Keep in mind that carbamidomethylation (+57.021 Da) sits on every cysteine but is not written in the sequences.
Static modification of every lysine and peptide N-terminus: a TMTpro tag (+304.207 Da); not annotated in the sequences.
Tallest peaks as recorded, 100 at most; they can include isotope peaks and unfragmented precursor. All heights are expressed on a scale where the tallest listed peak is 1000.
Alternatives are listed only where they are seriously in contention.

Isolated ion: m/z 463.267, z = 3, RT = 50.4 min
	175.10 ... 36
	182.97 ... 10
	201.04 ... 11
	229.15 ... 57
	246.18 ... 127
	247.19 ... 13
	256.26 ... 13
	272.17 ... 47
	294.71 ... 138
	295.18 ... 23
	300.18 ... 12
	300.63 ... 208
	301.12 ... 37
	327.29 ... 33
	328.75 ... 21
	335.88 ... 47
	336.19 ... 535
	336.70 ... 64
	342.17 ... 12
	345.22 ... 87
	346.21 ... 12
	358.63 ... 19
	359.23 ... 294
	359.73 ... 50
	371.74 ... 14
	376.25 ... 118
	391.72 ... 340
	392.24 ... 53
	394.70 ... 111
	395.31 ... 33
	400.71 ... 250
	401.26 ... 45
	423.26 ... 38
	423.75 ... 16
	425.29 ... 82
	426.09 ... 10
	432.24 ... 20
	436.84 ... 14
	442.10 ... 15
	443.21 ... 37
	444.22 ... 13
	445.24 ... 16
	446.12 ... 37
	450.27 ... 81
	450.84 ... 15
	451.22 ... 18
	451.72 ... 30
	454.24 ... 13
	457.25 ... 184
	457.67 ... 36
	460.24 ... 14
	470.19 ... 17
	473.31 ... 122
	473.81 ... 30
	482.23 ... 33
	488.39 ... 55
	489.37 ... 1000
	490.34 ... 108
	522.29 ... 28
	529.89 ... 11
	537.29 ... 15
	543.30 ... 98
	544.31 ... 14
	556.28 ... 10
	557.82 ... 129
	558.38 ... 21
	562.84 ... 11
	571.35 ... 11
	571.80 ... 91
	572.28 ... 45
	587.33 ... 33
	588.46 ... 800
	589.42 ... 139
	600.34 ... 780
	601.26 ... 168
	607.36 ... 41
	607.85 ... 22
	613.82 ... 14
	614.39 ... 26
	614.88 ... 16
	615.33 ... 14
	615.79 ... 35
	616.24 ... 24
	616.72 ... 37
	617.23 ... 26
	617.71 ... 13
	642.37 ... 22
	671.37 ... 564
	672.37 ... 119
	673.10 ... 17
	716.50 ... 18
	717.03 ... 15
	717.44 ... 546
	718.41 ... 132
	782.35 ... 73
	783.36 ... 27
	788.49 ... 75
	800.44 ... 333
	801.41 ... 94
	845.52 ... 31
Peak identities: y1 = 175.10 | y2 = 272.17 | b3(2+) = 294.71 | y6(2+) = 336.19 | b4(2+) = 359.23 | y7-H2O(2+) = 391.72 | y7(2+) = 400.71 | y8(2+) = 450.27 | y4 = 457.25 | b2 = 489.37 | b2 M+1 = 490.34 | y5 = 572.28 | b3 = 588.46 | b3 M+1 = 589.42 | b9(2+) = 607.36 | y6 = 671.37 | y6 M+1 = 672.37 | b4 = 717.44 | b4 M+1 = 718.41 | y7 = 800.44 | y7 M+1 = 801.41
Likeliest peptide: LAVEVDGQPR
Est. probability: 0.65
Competing matches: LAVVEDGQPR [0.10]
Neutral mass: 1386.779 Da

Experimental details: In terms of species, the sample is from Streptomyces formicae. The sample: material: whole-cell biomass; medium: SFM agar; time: 5 days growth. Digestion was done with trypsin. Mass spectrometer Orbitrap Eclipse, fragmentation CID. Fragments were measured at unit resolution, so match them within 0.5 m/z.